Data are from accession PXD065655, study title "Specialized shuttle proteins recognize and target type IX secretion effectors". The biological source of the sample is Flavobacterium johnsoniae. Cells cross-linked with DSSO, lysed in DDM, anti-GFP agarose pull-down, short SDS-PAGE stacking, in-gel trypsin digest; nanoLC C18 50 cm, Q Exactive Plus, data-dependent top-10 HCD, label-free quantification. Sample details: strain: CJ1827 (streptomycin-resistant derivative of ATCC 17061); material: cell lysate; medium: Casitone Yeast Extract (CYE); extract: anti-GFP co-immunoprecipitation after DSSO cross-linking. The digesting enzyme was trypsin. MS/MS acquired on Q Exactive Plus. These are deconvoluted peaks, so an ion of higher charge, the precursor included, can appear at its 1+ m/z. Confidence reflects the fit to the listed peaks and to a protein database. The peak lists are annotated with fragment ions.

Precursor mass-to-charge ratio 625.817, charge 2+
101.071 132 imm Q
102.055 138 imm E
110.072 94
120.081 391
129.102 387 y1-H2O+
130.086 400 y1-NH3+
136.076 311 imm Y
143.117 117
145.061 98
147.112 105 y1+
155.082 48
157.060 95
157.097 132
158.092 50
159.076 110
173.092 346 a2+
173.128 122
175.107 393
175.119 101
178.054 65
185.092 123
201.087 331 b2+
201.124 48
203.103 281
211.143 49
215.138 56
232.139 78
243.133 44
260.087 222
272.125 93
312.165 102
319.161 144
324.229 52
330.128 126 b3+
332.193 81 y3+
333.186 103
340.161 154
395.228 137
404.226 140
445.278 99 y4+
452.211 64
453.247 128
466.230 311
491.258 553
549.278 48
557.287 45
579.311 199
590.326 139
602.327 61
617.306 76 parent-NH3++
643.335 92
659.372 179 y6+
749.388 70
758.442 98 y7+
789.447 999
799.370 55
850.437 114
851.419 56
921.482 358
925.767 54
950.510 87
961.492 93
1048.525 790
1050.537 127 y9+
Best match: AEEYVS[Formyl]VLGQK
Match confidence: fairly confident, 90%
Close rivals: none found
Calculated mass: 1249.6190 Da
Intensity explained: 27%
Bonds covered: 7 of 10
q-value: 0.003
Protein: DUF541 domain-containing protein (SAMN05444388_11433, A0A1M6XYU0)
Position in protein: 163-173
Neutral mass: 1249.619 Da
Residues the ladder does not order: A1-E2, S6-V7, G9-Q10